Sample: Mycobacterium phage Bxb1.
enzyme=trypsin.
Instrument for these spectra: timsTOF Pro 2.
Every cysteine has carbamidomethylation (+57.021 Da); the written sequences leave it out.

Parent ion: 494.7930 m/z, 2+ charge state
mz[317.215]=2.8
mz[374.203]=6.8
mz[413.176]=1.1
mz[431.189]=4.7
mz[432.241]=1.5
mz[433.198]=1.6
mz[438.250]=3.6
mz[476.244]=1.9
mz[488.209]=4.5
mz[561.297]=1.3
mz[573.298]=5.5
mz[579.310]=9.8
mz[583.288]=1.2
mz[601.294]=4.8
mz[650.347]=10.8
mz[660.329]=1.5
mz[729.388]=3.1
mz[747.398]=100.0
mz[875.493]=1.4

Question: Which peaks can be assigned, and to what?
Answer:
ion	m/z
y3+	317.215
y7++	374.203
internal PAFD	431.189
y4+	432.241
y8++	438.250
internal PAFDG	488.209
y5-H2O+	561.297
y5+	579.310
internal PAFDGL	601.294
y6+	650.347
b7+	729.388
y7+	747.398
y8+	875.493

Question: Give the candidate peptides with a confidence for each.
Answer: LKPAFDGLK (prob. 99%)

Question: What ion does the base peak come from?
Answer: The ion y7+ gives the peak at m/z 747.398; it corresponds to the last 7 residues (PAFDGLK), charge 1+.

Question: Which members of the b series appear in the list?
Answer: b7.